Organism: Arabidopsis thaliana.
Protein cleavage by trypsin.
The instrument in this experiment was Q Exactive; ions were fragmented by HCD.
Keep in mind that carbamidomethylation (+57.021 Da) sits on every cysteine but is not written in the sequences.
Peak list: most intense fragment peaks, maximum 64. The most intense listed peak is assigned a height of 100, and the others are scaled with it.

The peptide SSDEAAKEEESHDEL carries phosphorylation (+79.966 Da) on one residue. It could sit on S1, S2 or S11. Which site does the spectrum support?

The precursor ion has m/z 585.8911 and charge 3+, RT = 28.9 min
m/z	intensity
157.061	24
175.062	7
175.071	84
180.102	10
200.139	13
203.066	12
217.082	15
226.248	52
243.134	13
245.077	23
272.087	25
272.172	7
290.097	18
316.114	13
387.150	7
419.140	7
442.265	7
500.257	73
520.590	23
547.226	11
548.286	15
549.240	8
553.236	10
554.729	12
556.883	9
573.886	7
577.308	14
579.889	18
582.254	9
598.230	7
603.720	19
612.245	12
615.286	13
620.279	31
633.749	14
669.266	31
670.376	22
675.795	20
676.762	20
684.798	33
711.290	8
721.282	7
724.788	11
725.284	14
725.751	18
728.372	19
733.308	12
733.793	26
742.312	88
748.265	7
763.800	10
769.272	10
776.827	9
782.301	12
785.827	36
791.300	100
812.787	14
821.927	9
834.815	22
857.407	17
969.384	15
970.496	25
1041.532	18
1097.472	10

Position of the modification: S11. Written out: SSDEAAKEEES[+79.9663]HDEL. The observation of b2 at 175.071, y11^2 at 669.266 and y13^2 at 791.300 is consistent with S11 and inconsistent with S2. The modification must be on S11, not on S1, to fit b2 at 175.071, y11^2 at 669.266 and y13^2 at 791.300.

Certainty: 0.99
Fragment annotation:
y9^2 598.23
y10^2 633.75
y11^2 669.27
y12^2 733.79
y13^2 791.30
y14^2 834.82
y14^3 556.88
b2 175.07
b3 290.10
b4 419.14
b13^2 748.27
b14^2 812.79
y2-H2O 243.13
y5-H3PO4 582.25
y6-H3PO4 711.29
y8-H3PO4 969.38
y9-H3PO4 1097.47
y9-H3PO4^2 549.24
y11-H3PO4^2 620.28
y12-H3PO4^2 684.80
y12-H2O^2 724.79
y13-H3PO4^2 742.31
y13-H2O^2 782.30
y14-H3PO4^2 785.83
b2-H2O 157.06
b3-H2O 272.09
b14-H3PO4^2 763.80
precursor-H3PO4^3 553.24
precursor-H2O^3 579.89
int(AK) 200.14
int(SD) 203.07
int(DE-CO) 217.08
int(DE) 245.08
int(DEA) 316.11
int(DEAA) 387.15
y12-H2O^2 isotope 725.28